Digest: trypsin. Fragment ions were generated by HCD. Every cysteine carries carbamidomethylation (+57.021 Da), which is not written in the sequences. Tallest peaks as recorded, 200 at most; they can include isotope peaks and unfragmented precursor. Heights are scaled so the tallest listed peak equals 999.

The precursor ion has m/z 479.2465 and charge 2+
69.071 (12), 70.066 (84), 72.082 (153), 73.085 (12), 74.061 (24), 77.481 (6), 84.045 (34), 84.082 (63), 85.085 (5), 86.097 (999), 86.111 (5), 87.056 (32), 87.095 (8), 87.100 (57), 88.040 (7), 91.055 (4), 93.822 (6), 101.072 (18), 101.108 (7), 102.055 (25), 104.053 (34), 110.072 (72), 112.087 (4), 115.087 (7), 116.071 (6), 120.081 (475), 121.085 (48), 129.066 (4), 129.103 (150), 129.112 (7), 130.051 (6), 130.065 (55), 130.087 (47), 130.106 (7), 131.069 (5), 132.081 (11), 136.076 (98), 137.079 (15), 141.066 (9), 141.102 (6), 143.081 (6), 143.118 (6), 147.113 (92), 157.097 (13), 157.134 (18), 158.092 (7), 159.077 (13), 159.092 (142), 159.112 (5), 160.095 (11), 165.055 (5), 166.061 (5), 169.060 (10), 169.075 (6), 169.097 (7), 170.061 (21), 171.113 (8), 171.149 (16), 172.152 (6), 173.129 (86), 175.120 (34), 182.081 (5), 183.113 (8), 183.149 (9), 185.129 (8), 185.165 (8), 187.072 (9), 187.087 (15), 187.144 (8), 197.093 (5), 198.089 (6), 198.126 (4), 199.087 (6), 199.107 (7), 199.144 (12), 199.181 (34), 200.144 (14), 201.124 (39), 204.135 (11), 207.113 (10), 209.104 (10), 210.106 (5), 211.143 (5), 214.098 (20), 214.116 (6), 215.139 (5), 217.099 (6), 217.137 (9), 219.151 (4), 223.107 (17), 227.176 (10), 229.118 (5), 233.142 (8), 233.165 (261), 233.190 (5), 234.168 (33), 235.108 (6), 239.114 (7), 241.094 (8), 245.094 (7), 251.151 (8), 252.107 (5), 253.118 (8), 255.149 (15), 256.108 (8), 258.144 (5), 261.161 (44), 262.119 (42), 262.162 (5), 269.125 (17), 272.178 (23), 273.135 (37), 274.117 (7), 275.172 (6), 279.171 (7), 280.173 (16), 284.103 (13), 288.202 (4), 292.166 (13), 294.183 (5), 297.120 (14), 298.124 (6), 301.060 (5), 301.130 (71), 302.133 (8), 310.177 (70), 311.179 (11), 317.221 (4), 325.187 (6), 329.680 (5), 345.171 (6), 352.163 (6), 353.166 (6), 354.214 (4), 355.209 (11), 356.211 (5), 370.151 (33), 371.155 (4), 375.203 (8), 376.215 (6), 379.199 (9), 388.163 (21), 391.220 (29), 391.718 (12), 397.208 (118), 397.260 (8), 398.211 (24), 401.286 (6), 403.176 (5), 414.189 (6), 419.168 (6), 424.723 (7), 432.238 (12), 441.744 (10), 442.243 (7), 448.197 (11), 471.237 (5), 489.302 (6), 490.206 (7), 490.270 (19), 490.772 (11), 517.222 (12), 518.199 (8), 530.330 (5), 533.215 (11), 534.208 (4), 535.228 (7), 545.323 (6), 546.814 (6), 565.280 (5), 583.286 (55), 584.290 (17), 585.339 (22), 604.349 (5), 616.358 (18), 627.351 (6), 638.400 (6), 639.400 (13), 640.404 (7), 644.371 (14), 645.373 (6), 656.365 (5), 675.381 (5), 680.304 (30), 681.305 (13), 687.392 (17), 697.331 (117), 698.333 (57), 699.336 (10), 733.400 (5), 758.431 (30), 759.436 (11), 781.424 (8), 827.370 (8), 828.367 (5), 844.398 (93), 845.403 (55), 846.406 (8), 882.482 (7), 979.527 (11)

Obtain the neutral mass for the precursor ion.
The m/z less the proton mass (1.00728), all multiplied by 2, is 956.478 Da.

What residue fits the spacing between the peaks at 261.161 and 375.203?
The gap is 114.042, which matches asparagine (N), residue mass 114.043.

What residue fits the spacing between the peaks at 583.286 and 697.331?
The peaks are 114.045 apart, matching asparagine (N) with residue mass 114.043.

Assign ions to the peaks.
147.113 (y1 +K); 310.177 (y2 +Y); 397.208 (y3 +S); 583.286 (y4 +W); 697.331 (y5 +N); 844.398 (y6 +F); 261.161 (b2 +LF); 375.203 (b3 +N); 129.103 (y1-H2O); 130.087 (y1-NH3); 292.166 (y2-H2O); 379.199 (y3-H2O); 565.280 (y4-H2O); 680.304 (y5-NH3); 827.370 (y6-NH3); 414.189 (y6-NH3²⁺); 233.165 (a2); 256.108 (int(WS-H2O)); 262.119 (int(FN)); 273.135 (int(NW-CO)); 274.117 (int(WS)); 301.130 (int(NW)); 370.151 (int(NWS-H2O)); 388.163 (int(NWS)); 448.197 (int(FNW)); 535.228 (int(FNWS)); 84.082 (immonium K-NH3); 86.097 (immonium L/I); 87.056 (immonium N); 101.108 (immonium K); 120.081 (immonium F); 136.076 (immonium Y); 159.092 (immonium W); 85.085 (immonium K-NH3 M+1); 121.085 (immonium F M+1); 137.079 (immonium Y M+1); 160.095 (immonium W M+1); 234.168 (a2 M+1); 262.162 (b2 M+1); 302.133 (int(NW) M+1); 311.179 (y2 M+1); 371.155 (int(NWS-H2O) M+1); 398.211 (y3 M+1); 584.290 (y4 M+1); 681.305 (y5-NH3 M+1); 698.333 (y5 M+1); 699.336 (y5 M+2); 828.367 (y6-NH3 M+1); 845.403 (y6 M+1); 846.406 (y6 M+2)

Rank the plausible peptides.
1) LFNWSYK	0.99

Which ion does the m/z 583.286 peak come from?
Ion: y4. m/z: 583.286. Corresponds to the last 4 residues (WSYK), charge 1+.